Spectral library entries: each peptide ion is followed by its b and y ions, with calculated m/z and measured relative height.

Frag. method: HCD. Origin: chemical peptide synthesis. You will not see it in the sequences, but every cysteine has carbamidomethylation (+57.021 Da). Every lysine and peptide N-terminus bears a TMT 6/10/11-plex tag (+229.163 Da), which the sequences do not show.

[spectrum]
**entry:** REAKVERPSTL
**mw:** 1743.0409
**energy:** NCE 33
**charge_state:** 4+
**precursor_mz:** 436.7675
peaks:
132.102 / 1000 y1
193.639 / 500 b1^2
233.150 / 500 y2
258.161 / 500 b2^2
348.231 / 500 b5^3
391.245 / 1000 b6^3
443.279 / 1000 b7^3
615.374 / 500 y9^2

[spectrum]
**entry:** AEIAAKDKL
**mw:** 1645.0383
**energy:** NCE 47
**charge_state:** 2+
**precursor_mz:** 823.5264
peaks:
301.207 / 470 b1
430.250 / 1000 b2
489.360 / 420 y2
543.334 / 380 b3
579.350 / 30 b7^2
604.387 / 80 y3
614.371 / 330 b4
685.408 / 130 b5
961.645 / 40 y4
1032.682 / 40 y5
1042.666 / 30 b6
1103.719 / 50 y6
1157.693 / 80 b7
1216.803 / 30 y7

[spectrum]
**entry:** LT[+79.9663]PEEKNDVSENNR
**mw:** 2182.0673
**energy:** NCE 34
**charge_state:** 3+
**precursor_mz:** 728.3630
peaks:
175.119 / 210 y1
289.162 / 50 y2
343.254 / 290 b1
403.205 / 190 y3
524.268 / 210 b2
532.247 / 20 y4
618.836 / 20 b6^2
619.279 / 60 y5
652.841 / 130 y9^2
675.857 / 20 b7^2
717.363 / 190 y10^2
718.348 / 500 y6
733.371 / 90 b8^2
750.364 / 30 b4
781.884 / 20 y11^2
782.905 / 40 b9^2
830.410 / 1000 y12^2
833.375 / 40 y7
947.964 / 40 b12^2

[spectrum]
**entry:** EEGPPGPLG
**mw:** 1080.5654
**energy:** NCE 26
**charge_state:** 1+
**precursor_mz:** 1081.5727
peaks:
286.176 / 40 y3
359.213 / 170 b1
440.250 / 100 y5
488.255 / 500 b2
537.303 / 1000 y6
545.277 / 410 b3
594.325 / 290 y7
642.330 / 500 b4
723.367 / 100 y8
739.382 / 80 b5
796.404 / 570 b6
893.457 / 60 b7
1006.541 / 470 b8

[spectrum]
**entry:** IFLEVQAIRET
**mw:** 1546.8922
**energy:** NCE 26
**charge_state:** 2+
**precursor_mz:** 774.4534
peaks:
343.254 / 690 b1
405.209 / 130 y3
490.323 / 300 b2
518.293 / 70 y4
589.330 / 90 y5
603.407 / 210 b3
650.403 / 580 b9^2
714.924 / 750 b10^2
717.389 / 110 y6
732.449 / 530 b4
816.457 / 480 y7
831.518 / 220 b5
945.500 / 330 y8
959.576 / 260 b6
1030.613 / 270 b7
1058.584 / 290 y9
1143.698 / 170 b8
1205.652 / 1000 y10

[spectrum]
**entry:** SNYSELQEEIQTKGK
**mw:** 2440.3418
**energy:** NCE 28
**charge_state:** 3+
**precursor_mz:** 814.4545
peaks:
317.202 / 370 b1
376.276 / 300 y1
395.781 / 180 y3^2
431.245 / 290 b2
433.297 / 900 y2
446.305 / 340 y4^2
510.334 / 640 y5^2
566.876 / 1000 y6^2
594.308 / 290 b3
631.398 / 630 y7^2
681.341 / 220 b4
695.919 / 340 y8^2
759.948 / 300 y9^2
790.555 / 210 y3
810.383 / 850 b5
816.490 / 510 y10^2
881.012 / 170 y11^2
891.603 / 500 y4
923.467 / 420 b6
924.528 / 460 y12^2
1005.033 / 300 b13^2
1006.059 / 330 y13^2
1019.661 / 370 y5
1033.544 / 130 b14^2
1051.526 / 220 b7
1063.081 / 120 y14^2
1132.745 / 70 y6
1180.568 / 160 b8
1309.611 / 260 b9
1422.695 / 70 b10

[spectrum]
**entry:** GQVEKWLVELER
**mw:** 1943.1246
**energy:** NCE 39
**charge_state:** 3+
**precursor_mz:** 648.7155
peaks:
175.119 / 1000 y1
287.192 / 115 b1
304.162 / 77 y2
415.250 / 231 b2
417.246 / 308 y3
500.813 / 385 b5^2
514.319 / 115 b3
546.288 / 115 y4
593.853 / 385 b6^2
643.361 / 269 b4
645.357 / 154 y5
650.395 / 423 b7^2
651.393 / 346 y8^2
699.929 / 231 b8^2
715.914 / 38 y9^2
758.441 / 77 y6
764.450 / 346 b9^2
765.448 / 308 y10^2
820.992 / 77 b10^2
885.514 / 154 b11^2
944.520 / 77 y7

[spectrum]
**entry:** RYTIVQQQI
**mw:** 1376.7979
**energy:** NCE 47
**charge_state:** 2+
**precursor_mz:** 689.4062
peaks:
132.102 / 361 y1
260.160 / 70 y2
382.237 / 756 b4^2
386.271 / 814 b1
431.771 / 570 b5^2
495.800 / 721 b6^2
549.335 / 163 b2
559.830 / 116 b7^2
615.346 / 419 y5
650.382 / 733 b3
728.430 / 221 y6
763.466 / 1000 b4
862.535 / 616 b5
990.593 / 349 b6
1118.652 / 70 b7

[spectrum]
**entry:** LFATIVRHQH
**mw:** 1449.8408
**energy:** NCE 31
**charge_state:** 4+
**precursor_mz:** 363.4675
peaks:
156.077 / 460 y1
284.135 / 30 y2
289.151 / 20 y4^2
338.686 / 190 y5^2
343.254 / 1000 b1
395.228 / 160 y6^2
421.194 / 30 y3
445.751 / 170 y7^2
481.270 / 50 y8^2
490.323 / 570 b2
561.360 / 150 b3
577.295 / 60 y4
662.407 / 30 b4
676.364 / 130 y5
789.448 / 40 y6

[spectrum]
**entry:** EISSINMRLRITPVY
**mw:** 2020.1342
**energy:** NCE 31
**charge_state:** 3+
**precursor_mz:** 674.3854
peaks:
182.081 / 1000 y1
281.150 / 79 y2
359.213 / 421 b1
378.202 / 684 y3
472.297 / 184 b2
479.250 / 210 y4
509.314 / 105 y8^2
559.329 / 132 b3
574.834 / 210 y9^2
580.818 / 368 b8^2
631.856 / 79 y10^2
637.360 / 79 b9^2
646.361 / 737 b4
688.398 / 105 y11^2
715.411 / 237 b10^2
759.445 / 263 b5
775.430 / 158 y13^2
831.972 / 526 y14^2
861.519 / 263 y7
873.488 / 132 b6

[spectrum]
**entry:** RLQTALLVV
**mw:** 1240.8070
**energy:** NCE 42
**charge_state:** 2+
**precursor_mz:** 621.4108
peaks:
118.086 / 40 y1
217.155 / 120 y2
364.734 / 140 b4^2
400.253 / 750 b5^2
456.795 / 1000 b6^2
513.337 / 390 b7^2
562.871 / 40 b8^2
627.414 / 10 b3
728.462 / 50 b4
799.499 / 280 b5
912.583 / 430 b6
1025.667 / 170 b7

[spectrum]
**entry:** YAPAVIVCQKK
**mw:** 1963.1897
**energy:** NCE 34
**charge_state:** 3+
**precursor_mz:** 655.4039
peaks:
367.270 / 90 y2^2
376.276 / 280 y1
393.234 / 540 b1
431.300 / 50 y3^2
464.271 / 790 b2
511.315 / 290 y4^2
560.849 / 250 y5^2
617.391 / 170 y6^2
632.361 / 240 b4
666.926 / 100 y7^2
702.444 / 60 y8^2
731.429 / 340 b5
733.534 / 100 y2
750.970 / 1000 y9^2
786.489 / 440 y10^2
794.968 / 110 b10^2
844.513 / 180 b6
861.592 / 80 y3
943.581 / 120 b7
1021.623 / 190 y4
1120.691 / 90 y5
1233.775 / 60 y6